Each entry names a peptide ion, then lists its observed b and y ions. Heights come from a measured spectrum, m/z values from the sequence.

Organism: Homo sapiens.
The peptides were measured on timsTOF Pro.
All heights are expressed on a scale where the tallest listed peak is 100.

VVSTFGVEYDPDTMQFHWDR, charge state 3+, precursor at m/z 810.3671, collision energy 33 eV
286.176(16) "b3"
290.146(32) "y2"
307.146(32) "y4++"
387.224(22) "b4"
476.225(37) "y3"
510.229(27) "y7++"
534.292(26) "b5"
591.314(27) "b6"
613.284(25) "y4"
618.267(83) "y9++"
666.793(39) "y10++"
690.382(42) "b7"
724.307(68) "y11++"
760.353(20) "y5"
805.838(81) "y12++"
819.425(18) "b8"
870.360(94) "y13++"
888.411(25) "y6"
919.894(28) "y14++"
948.404(47) "y15++"
1019.452(44) "y7"
1021.939(56) "y16++"
1072.463(23) "y17++"
1097.515(14) "b10"
1115.979(100) "y18++"
1120.499(47) "y8"
1235.526(39) "y9"
1332.579(22) "y10"
1447.606(17) "y11"
1610.669(11) "y12"

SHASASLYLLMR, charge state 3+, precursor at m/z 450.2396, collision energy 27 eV
225.098(60) "b2"
296.135(53) "b3"
306.159(35) "y2"
383.167(48) "b4"
409.196(40) "b8++"
419.243(70) "y3"
454.204(21) "b5"
532.328(100) "y4"
541.237(4) "b6"
654.321(21) "b7"
695.391(81) "y5"
808.475(22) "y6"
817.384(23) "b8"

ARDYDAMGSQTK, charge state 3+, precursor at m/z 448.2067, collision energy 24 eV
248.160(15) "y2"
326.160(28) "y6++"
343.172(21) "b3"
376.219(4) "y3"
463.251(27) "y4"
506.236(27) "b4"
520.273(65) "y5"
621.263(100) "b5"
651.313(43) "y6"
692.300(80) "b6"
722.350(17) "y7"
823.340(7) "b7"

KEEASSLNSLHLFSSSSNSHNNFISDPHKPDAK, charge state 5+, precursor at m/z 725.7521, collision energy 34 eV
348.195(46) "y6++"
396.722(67) "y7++"
430.211(83) "b8++"
430.230(32) "y4"
458.225(100) "b4"
558.325(40) "y5"
598.799(61) "b11++"
627.828(65) "y11++"
655.341(60) "b12++"
728.875(59) "b13++"
741.870(43) "y13++"
745.373(12) "b7"
792.436(28) "y7"
810.400(14) "y14++"
859.423(40) "b16++"
907.463(22) "y8"
946.448(77) "b9"
994.495(24) "y9"
997.969(19) "y18++"
1003.477(31) "b19++"
1059.532(28) "b10"
1085.001(35) "y20++"
1158.536(29) "y21++"

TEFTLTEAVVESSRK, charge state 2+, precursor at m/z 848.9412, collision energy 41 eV
231.098(81) "b2"
378.166(56) "b3"
477.278(40) "y4"
479.214(52) "b4"
592.298(100) "b5"
606.321(100) "y5"
705.389(71) "y6"
804.457(71) "y7"
822.388(62) "b7"
875.495(53) "y8"
893.425(40) "b8"
1004.537(100) "y9"
1105.585(53) "y10"
1220.604(49) "b11"
1319.717(63) "y12"

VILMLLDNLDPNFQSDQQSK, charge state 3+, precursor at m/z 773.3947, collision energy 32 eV
213.160(14) "b2"
234.145(18) "y2"
326.244(56) "b3"
362.203(22) "y3"
410.693(12) "y7++"
457.284(35) "b4"
484.228(18) "y8++"
490.262(26) "y4"
541.249(22) "y9++"
570.368(70) "b5"
589.775(98) "y10++"
605.289(34) "y5"
647.289(21) "y11++"
683.452(30) "b6"
692.321(100) "y6"
703.831(15) "y12++"
760.852(17) "y13++"
798.479(20) "b7"
818.366(12) "y14++"
820.380(55) "y7"
874.908(35) "y15++"
912.522(24) "b8"
931.450(17) "y16++"
967.448(15) "y8"
996.970(20) "y17++"
1025.606(10) "b9"
1053.512(23) "y18++"
1081.491(9) "y9"
1140.633(21) "b10"
1178.544(26) "y10"
1293.571(19) "y11"
1406.655(7) "y12"

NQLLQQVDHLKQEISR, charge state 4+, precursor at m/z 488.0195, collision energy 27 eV
375.235(42) "y3"
469.277(79) "b4"
504.278(88) "y4"
505.791(73) "y8++"
563.304(100) "y9++"
612.838(57) "y10++"
632.336(62) "y5"
676.868(53) "y11++"
723.397(48) "b12++"
725.394(66) "b6"
740.897(45) "y12++"
760.431(75) "y6"
797.439(42) "y13++"
873.515(8) "y7"
1010.574(34) "y8"
1224.670(55) "y10"

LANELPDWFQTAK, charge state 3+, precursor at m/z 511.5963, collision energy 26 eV
319.198(36) "y3"
428.214(45) "b4"
447.256(38) "y4"
448.219(32) "y7++"
496.745(69) "y8++"
541.298(59) "b5"
553.287(71) "y9++"
594.325(100) "y5"
780.404(39) "y6"
895.431(69) "y7"
992.484(19) "y8"

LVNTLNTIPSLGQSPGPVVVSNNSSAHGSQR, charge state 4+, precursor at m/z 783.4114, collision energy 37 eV
292.649(74) "y5++"
327.203(38) "b3"
390.210(15) "y3"
428.250(43) "b4"
447.231(46) "y4"
472.221(42) "y9++"
529.242(44) "y10++"
541.334(41) "b5"
572.758(69) "y11++"
584.290(42) "y5"
622.292(42) "y12++"
655.327(59) "y6"
655.377(39) "b6"
671.827(60) "y13++"
721.361(72) "y14++"
742.359(45) "y7"
756.425(45) "b7"
769.887(81) "y15++"
798.398(12) "y16++"
829.391(51) "y8"
846.924(100) "y17++"
869.509(28) "b8"
890.440(36) "y18++"
943.434(23) "y9"
954.470(21) "y19++"
982.980(25) "y20++"
1053.594(28) "b10"
1057.477(37) "y10"
1083.038(45) "y22++"
1131.565(43) "y23++"
1144.509(60) "y11"
1166.678(24) "b11"
1243.577(14) "y12"

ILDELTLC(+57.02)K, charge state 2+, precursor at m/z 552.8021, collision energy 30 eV
227.175(54) "b2"
342.202(52) "b3"
471.245(62) "b4"
763.402(30) "y6"
878.429(100) "y7"
991.513(48) "y8"

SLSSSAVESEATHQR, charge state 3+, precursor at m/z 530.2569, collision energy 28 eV
201.123(79) "b2"
288.155(49) "b3"
414.702(50) "y7++"
440.236(71) "y3"
528.757(87) "y9++"
533.257(38) "b6"
541.284(29) "y4"
564.276(54) "y10++"
607.792(25) "y11++"
612.321(32) "y5"
651.308(53) "y12++"
694.824(71) "y13++"
741.364(26) "y6"
751.366(47) "y14++"
761.368(24) "b8"
828.396(100) "y7"
957.438(55) "y8"
1056.507(35) "y9"